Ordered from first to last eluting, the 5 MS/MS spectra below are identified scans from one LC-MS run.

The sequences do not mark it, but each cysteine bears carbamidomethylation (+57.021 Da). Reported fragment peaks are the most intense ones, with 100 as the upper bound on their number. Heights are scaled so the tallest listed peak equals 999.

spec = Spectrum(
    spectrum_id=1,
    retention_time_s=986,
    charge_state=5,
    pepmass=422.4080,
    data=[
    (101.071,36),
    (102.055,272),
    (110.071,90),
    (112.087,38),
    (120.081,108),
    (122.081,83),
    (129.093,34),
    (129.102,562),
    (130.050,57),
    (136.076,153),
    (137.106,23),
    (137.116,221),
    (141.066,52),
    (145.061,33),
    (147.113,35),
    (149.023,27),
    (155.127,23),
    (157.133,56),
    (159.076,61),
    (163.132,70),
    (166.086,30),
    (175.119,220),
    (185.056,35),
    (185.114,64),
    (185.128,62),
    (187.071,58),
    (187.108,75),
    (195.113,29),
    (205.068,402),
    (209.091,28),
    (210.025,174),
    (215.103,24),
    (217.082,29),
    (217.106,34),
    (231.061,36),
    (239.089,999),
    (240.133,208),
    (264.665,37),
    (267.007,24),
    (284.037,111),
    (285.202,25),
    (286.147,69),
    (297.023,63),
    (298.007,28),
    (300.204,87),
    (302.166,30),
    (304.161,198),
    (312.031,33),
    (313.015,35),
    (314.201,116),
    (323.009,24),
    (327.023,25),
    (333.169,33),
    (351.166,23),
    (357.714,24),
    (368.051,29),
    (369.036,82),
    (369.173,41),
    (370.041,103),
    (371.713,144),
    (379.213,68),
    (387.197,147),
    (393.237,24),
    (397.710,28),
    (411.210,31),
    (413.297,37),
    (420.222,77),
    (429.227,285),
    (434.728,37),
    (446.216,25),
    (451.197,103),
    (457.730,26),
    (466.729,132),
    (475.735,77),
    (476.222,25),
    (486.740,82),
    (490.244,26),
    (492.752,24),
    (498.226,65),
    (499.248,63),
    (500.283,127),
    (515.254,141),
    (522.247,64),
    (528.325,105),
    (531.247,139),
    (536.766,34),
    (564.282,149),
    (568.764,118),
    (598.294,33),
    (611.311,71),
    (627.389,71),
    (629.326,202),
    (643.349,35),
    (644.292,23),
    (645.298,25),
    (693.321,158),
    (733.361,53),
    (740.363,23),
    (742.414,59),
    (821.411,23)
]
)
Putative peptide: RKKDVDDDGEEKELM(+15.99)ER
P(correct): 0.99
Alternative assignments: none in contention
Organism: Homo sapiens
Annotated peaks: imm. E at 102.055; imm. R-NH3 at 112.087; y1 at 175.119; b4^2 at 264.665; b2 at 285.202; y2-H2O at 286.147; y2 at 304.161; b5^2 at 314.201; b6^2 at 371.713; y6-CH4SO^2 at 379.213; y3-CH4SO at 387.197; y6^2 at 411.210; b3 at 413.297; b7-H2O^2 at 420.222; b7^2 at 429.227; y3 at 451.197; y7-H2O^2 at 466.729; y7^2 at 475.735; b8^2 at 486.740; y4-CH4SO at 500.283; b9^2 at 515.254; b4 at 528.325; y8-H2O^2 at 531.247; y9-CH4SO^2 at 536.766; y4 at 564.282; y9^2 at 568.764; b5 at 627.389; y5-CH4SO at 629.326; b11^2 at 644.292; b16^3 at 645.298; y5 at 693.321; b6 at 742.414; y6 at 821.411

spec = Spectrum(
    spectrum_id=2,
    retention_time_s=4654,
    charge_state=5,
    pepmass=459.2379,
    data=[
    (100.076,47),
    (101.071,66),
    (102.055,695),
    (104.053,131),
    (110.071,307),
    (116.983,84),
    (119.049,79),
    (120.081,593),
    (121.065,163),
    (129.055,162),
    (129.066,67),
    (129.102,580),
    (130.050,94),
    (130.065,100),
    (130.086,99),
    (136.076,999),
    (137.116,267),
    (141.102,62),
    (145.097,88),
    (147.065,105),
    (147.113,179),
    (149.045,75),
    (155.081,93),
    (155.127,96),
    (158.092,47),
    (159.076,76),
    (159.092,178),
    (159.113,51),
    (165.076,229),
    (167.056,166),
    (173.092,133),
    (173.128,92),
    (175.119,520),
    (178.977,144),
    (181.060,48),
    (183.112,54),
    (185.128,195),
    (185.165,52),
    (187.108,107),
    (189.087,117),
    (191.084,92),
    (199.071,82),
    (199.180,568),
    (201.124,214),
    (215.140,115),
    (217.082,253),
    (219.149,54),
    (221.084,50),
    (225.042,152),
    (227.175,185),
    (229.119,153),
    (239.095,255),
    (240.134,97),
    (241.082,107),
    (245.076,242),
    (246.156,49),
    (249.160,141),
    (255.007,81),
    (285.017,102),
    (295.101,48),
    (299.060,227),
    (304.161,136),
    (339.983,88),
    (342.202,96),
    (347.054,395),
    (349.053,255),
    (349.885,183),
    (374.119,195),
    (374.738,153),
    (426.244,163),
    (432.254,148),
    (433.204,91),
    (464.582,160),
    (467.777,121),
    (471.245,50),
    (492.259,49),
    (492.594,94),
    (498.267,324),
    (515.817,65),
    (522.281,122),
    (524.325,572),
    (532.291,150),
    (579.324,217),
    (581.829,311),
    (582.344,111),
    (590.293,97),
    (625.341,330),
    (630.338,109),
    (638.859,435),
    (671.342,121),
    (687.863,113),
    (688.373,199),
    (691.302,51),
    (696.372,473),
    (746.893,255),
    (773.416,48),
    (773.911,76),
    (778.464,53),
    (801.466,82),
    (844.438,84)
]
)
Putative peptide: LLDEEEATDNDLRAKFKER
P(correct): 0.99
Alternative assignments: none in contention
Organism: Homo sapiens
Annotated peaks: imm. E at 102.055; imm. F at 120.081; y1-NH3 at 158.092; y1 at 175.119; a2 at 199.180; b2 at 227.175; y2 at 304.161; b3 at 342.202; y8^3 at 349.885; internal DEE at 374.119; y10^3 at 426.244; y3 at 432.254; y11^3 at 464.582; y7^2 at 467.777; b4 at 471.245; y12^3 at 498.267; y8-NH3^2 at 515.817; y8^2 at 524.325; y4 at 579.324; y10-NH3^2 at 630.338; y10^2 at 638.859; y11-NH3^2 at 687.863; y11^2 at 696.372; y12^2 at 746.893; y13-H2O^2 at 773.416; y13-H2O^2 isotope at 773.911; y6 at 778.464

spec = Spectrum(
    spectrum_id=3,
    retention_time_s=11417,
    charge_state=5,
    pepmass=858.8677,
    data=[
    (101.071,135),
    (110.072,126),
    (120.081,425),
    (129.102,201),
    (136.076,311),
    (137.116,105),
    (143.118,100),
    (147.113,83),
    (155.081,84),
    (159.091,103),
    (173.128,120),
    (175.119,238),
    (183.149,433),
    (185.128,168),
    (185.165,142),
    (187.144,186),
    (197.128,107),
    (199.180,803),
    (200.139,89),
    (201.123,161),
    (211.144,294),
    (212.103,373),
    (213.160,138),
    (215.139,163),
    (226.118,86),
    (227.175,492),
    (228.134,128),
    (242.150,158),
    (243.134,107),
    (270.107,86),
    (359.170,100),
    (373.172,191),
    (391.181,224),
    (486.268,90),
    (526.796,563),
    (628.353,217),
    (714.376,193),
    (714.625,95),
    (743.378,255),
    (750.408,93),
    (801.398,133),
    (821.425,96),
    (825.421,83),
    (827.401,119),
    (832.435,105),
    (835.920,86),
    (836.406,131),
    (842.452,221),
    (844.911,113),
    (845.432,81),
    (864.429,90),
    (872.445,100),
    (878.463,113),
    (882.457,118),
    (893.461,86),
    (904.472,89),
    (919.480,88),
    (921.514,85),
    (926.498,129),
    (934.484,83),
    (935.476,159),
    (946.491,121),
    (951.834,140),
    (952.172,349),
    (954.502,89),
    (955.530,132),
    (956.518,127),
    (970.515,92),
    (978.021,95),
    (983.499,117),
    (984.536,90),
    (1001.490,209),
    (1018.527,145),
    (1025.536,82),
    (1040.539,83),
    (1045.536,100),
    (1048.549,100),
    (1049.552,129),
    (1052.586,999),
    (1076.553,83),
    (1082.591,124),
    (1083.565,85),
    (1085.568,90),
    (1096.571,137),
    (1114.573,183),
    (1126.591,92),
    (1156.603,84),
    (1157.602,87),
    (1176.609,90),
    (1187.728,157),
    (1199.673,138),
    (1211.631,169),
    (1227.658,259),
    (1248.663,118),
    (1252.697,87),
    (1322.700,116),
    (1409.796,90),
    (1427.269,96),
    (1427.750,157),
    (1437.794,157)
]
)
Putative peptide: LLEGEESRISLPLPNFSSLNLRETNLDSLPLVDTHSKR
P(correct): 0.90
Alternative assignments: none in contention
Organism: Homo sapiens
Annotated peaks: imm. H at 110.072; imm. F at 120.081; y1 at 175.119; a2 at 199.180; b2 at 227.175; internal PNF at 359.170; internal ESRI at 486.268; y9^2 at 526.796; y5 at 628.353; y6 at 743.378; y7-NH3 at 825.421; y7 at 842.452; y24^3 at 919.480; y25^3 at 951.834; y25^3 isotope at 952.172; y8 at 955.530; y9 at 1052.586; b10-H2O at 1096.571; b10 at 1114.573; b11 at 1227.658; y11 at 1252.697; a13 at 1409.796; b13 at 1437.794

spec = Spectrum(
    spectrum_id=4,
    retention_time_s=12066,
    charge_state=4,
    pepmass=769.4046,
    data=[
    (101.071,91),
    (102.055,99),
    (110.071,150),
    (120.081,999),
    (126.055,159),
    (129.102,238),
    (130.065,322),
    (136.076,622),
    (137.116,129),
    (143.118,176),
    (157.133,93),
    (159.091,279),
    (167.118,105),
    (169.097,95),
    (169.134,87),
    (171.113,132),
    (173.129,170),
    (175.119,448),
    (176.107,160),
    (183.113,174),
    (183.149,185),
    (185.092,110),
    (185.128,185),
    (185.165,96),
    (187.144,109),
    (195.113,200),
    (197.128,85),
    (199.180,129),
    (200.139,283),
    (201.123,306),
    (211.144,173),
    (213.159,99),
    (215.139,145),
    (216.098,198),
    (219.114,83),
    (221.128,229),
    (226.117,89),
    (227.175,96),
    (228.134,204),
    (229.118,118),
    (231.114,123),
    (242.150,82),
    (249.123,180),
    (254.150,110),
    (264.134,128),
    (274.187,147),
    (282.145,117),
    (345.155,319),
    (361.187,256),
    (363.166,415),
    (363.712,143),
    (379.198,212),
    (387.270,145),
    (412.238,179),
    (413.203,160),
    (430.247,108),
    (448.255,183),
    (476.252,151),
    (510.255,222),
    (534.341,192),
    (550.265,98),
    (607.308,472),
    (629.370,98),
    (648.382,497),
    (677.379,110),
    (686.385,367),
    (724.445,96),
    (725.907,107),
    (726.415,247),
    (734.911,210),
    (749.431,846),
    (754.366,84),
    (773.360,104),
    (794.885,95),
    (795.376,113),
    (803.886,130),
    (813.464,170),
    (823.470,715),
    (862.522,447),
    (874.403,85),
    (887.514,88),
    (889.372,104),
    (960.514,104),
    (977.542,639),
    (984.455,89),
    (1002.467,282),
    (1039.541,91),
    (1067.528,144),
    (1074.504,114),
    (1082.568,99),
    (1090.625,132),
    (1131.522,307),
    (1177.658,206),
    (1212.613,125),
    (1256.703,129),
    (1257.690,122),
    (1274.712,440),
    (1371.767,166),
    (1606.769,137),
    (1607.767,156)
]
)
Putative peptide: FTNIGPDTM(+15.99)RVTWAPPPSIDLTNFLVR
P(correct): 0.99
Alternative assignments: none in contention
Organism: Homo sapiens
Annotated peaks: imm. F at 120.081; internal IG-CO at 143.118; imm. W at 159.091; internal PP-CO at 167.118; internal AP at 169.097; internal IG at 171.113; internal VT-CO at 173.129; y1 at 175.119; internal VT-H2O at 183.113; internal PS at 185.092; internal LV-CO at 185.165; internal LT-CO at 187.144; internal PP at 195.113; internal LT-H2O at 197.128; internal NI-CO at 200.139; internal VT at 201.123; internal LV at 213.159; internal LT at 215.139; internal TN at 216.098; a2 at 221.128; internal NI at 228.134; internal ID at 229.118; b2-H2O at 231.114; b2 at 249.123; internal PPS-H2O at 264.134; y2 at 274.187; internal PPS at 282.145; b3-H2O at 345.155; b3 at 363.166; internal PPPS at 379.198; y3 at 387.270; internal PSID at 413.203; a4 at 448.255; b4 at 476.252; internal PPSID at 510.255; y4 at 534.341; internal PPPSID at 607.308; y5 at 648.382; y12-H2O^2 at 677.379; y12^2 at 686.385; y13-H2O^2 at 725.907; y13^2 at 734.911; y6 at 749.431; b14-H2O^2 at 794.885; b14-NH3^2 at 795.376; b14^2 at 803.886; y7 at 862.522; y8-NH3 at 960.514; y8 at 977.542; y9 at 1090.625; b10-H2O at 1131.522; y10 at 1177.658; y11-H2O at 1256.703; y11-NH3 at 1257.690; y11 at 1274.712; y12 at 1371.767; b14 at 1606.769; b14 isotope at 1607.767

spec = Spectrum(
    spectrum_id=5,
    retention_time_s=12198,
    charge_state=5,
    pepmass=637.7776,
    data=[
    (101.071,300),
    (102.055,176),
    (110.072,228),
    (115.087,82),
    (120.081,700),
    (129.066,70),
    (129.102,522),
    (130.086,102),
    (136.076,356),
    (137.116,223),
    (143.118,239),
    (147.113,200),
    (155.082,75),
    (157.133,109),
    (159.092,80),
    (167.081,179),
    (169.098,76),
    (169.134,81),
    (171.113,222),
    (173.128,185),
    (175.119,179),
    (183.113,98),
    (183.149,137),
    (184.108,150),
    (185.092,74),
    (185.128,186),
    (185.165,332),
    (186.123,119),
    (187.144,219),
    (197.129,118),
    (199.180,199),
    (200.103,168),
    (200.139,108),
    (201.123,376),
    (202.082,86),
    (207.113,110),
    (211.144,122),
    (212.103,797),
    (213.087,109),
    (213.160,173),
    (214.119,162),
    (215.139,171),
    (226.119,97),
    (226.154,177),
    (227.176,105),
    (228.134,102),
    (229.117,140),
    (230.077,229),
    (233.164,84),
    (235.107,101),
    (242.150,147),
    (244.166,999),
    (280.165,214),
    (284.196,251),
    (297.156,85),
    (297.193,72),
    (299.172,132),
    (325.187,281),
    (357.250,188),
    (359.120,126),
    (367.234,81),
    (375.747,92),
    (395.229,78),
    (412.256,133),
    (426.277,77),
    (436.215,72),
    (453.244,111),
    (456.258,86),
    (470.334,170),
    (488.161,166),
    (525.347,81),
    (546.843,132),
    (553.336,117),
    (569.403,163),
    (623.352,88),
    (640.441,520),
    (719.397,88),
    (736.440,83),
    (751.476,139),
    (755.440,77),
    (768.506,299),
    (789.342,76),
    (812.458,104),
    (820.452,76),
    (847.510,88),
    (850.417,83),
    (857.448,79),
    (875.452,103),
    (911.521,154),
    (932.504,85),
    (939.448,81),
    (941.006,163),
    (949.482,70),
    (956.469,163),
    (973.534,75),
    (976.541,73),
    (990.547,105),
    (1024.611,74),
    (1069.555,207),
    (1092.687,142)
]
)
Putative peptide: NDEELNKLLGKVTIAQGGVLPNIQAVLLPK
P(correct): 0.99
Alternative assignments: none in contention
Annotated peaks: imm. Q at 101.071; imm. E at 102.055; y1-H2O at 129.102; y1-NH3 at 130.086; y1 at 147.113; a2 at 202.082; internal GGV at 214.119; y2-H2O at 226.154; b2 at 230.077; y2 at 244.166; internal LLG at 284.196; internal QAV at 299.172; internal LPN at 325.187; y3 at 357.250; b3 at 359.120; internal GVLP at 367.234; internal IQAV at 412.256; internal PNIQ at 453.244; y4 at 470.334; b4 at 488.161; y10^2 at 546.843; y5 at 569.403; internal PNIQAV at 623.352; y6 at 640.441; y7-NH3 at 751.476; y7 at 768.506; b18-NH3^2 at 932.504; b8-NH3 at 939.448; b18^2 at 941.006; b8 at 956.469; b19^2 at 990.547; b9 at 1069.555; y10 at 1092.687

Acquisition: The sample comes from Homo sapiens. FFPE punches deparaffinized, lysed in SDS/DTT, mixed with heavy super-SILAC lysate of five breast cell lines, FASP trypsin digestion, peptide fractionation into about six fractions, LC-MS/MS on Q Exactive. Recorded for this sample: material: breast tumour tissue (FFPE) spiked with super-SILAC mix. The protein sample was treated with trypsin for digestion. These are HCD spectra.